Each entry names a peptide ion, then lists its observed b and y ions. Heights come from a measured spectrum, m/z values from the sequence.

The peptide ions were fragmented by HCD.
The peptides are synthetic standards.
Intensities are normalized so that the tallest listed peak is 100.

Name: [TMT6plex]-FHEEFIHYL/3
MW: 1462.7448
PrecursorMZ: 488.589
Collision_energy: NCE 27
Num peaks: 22
132.1019 4 y1
257.6524 36 b2(2+)
295.1652 59 y2
322.1737 36 b3(2+)
346.6920 6 y5(2+)
377.2386 18 b1
386.6950 56 b4(2+)
432.2242 24 y3
460.2292 93 b5(2+)
475.7346 2 y7(2+)
514.2975 46 b2
516.7712 36 b6(2+)
545.3082 8 y4
585.3007 100 b7(2+)
643.3401 4 b3
666.8323 3 b8(2+)
692.3766 12 y5
772.3827 5 b4
821.4192 9 y6
919.4511 15 b5
950.4618 5 y7
1032.5352 41 b6

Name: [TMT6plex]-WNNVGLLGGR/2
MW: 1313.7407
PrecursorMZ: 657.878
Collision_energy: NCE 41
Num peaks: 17
175.1190 56 y1
232.1404 8 y2
289.1619 22 y3
402.2459 19 y4
416.2495 32 b1
515.3300 8 y5
530.2924 34 b2
572.3515 38 y6
644.3354 85 b3
671.4199 21 y7
743.4038 26 b4
785.4628 21 y8
800.4252 100 b5
899.5057 47 y9
913.5093 41 b6
1026.5934 7 b7
1083.6149 3 b8

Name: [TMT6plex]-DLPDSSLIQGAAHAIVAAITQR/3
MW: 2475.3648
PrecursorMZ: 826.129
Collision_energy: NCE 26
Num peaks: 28
404.2252 14 y3
458.2812 10 b2
517.3093 10 y4
540.3196 41 y10(2+)
575.8382 9 y11(2+)
588.3464 11 y5
639.8675 11 y13(2+)
659.3835 23 y6
703.8968 14 y14(2+)
758.4519 39 y7
760.4388 10 y15(2+)
767.9068 68 b13(2+)
803.4254 100 b14(2+)
859.9673 49 b15(2+)
871.5359 41 y8
909.5016 33 b16(2+)
942.5731 52 y9
945.0201 14 b17(2+)
957.5090 25 b7
980.5387 10 b18(2+)
1010.0527 25 y20(2+)
1066.5947 13 y21(2+)
1070.5931 28 b8
1079.6320 35 y10
1150.6691 20 y11
1278.7277 12 y13
1397.7474 31 b12
1406.7863 13 y14

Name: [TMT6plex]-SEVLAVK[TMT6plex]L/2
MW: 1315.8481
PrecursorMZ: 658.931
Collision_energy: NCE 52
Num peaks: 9
317.2022 33 b1
446.2448 100 b2
489.3598 11 y2
545.3132 50 b3
588.4282 4 y3
658.3973 31 b4
729.4344 12 b5
772.5494 1 y5
828.5028 1 b6

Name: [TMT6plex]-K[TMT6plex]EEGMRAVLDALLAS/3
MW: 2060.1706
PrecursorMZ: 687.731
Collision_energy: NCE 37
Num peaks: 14
106.0499 5 y1
177.0870 13 y2
358.7390 1 b2(2+)
423.2603 3 b3(2+)
587.4281 2 b1
630.8604 2 b7(2+)
680.3946 3 b8(2+)
736.9366 3 b9(2+)
794.4501 100 b10(2+)
829.9686 100 b11(2+)
845.5133 2 b3
872.5088 32 y9
886.5107 62 b12(2+)
943.0527 7 b13(2+)

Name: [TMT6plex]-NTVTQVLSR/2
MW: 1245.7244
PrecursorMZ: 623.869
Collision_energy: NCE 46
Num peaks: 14
175.1190 87 y1
262.1510 20 y2
344.2131 51 b1
375.2350 13 y3
445.2608 100 b2
474.3035 10 y4
544.3292 65 b3
602.3621 11 y5
645.3769 55 b4
703.4097 12 y6
773.4355 50 b5
802.4781 7 y7
872.5039 6 b6
903.5258 7 y8

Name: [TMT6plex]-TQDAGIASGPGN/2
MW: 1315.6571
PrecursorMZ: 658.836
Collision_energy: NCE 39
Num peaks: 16
133.0608 8 y1
190.0822 12 y2
287.1350 91 y3
331.2179 13 b1
344.1565 26 y4
431.1885 5 y5
459.2765 8 b2
502.2256 3 y6
574.3034 43 b3
645.3405 20 b4
672.3311 2 y8
702.3620 100 b5
815.4460 53 b6
886.4832 37 b7
973.5152 15 b8
1030.5366 17 b9

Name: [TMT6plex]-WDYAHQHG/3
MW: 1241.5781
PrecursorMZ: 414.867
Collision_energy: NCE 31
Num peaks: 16
213.0982 17 y2
239.6115 24 y4(2+)
275.1300 7 y5(2+)
341.1568 7 y3
356.6617 7 y6(2+)
416.2495 6 b1
451.7216 5 b5(2+)
478.2157 20 y4
515.7509 4 b6(2+)
531.2765 100 b2
549.2528 11 y5
694.3398 32 b3
712.3162 1 y6
765.3769 16 b4
827.3431 2 y7
902.4358 1 b5

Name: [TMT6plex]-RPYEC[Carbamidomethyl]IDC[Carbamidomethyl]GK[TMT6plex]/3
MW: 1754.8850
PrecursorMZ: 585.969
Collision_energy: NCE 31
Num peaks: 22
193.6393 1 b1(2+)
297.1676 6 y3(2+)
323.6974 2 b3(2+)
354.6810 2 y4(2+)
376.2757 9 y1
386.2713 6 b1
388.2186 15 b4(2+)
433.2972 26 y2
468.2340 17 b5(2+)
524.7760 12 b6(2+)
582.2895 100 b7(2+)
593.3278 57 y3
662.3048 7 b8(2+)
685.8177 3 y9(2+)
708.3548 42 y4
775.4300 3 b4
821.4388 7 y5
935.4606 2 b5
981.4695 6 y6
1048.5447 2 b6
1110.5121 2 y7
1163.5717 6 b7

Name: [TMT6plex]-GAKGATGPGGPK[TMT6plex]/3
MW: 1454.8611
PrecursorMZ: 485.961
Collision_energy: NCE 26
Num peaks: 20
237.1679 12 y2(2+)
342.7157 100 y5(2+)
358.2186 6 b6(2+)
371.2265 44 y6(2+)
376.2757 5 y1
386.7294 8 b7(2+)
421.7503 15 y7(2+)
435.2558 3 b8(2+)
463.7665 6 b9(2+)
473.3285 49 y2
492.2772 11 b10(2+)
530.3500 28 y3
543.3452 7 b4
587.3714 29 y4
614.3823 22 b5
684.4242 43 y5
715.4300 25 b6
741.4457 19 y6
772.4515 35 b7
842.4933 8 y7

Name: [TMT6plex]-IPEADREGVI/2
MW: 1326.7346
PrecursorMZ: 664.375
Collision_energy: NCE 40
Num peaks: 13
231.1703 18 y2
343.2543 100 b1
440.3070 2 b2
493.2511 3 y9(2+)
569.3496 10 b3
573.3355 94 y5
640.3867 6 b4
688.3624 6 y6
755.4137 20 b5
759.3995 23 y7
888.4421 7 y8
985.4949 97 y9
1040.5574 6 b7

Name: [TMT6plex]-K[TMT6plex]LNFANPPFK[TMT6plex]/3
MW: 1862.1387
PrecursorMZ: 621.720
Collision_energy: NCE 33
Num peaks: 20
294.2177 2 b1(2+)
310.7021 13 y3(2+)
350.7597 3 b2(2+)
359.2285 66 y4(2+)
376.2757 7 y1
407.7812 13 b3(2+)
416.2499 2 y5(2+)
481.3154 21 b4(2+)
516.8339 39 b5(2+)
523.3442 7 y2
573.8554 100 b6(2+)
587.4281 2 b1
620.3969 35 y3
622.3818 94 b7(2+)
717.4497 37 y4
831.4926 7 y5
902.5297 2 y6
961.6235 2 b4
1032.6606 4 b5
1146.7035 12 b6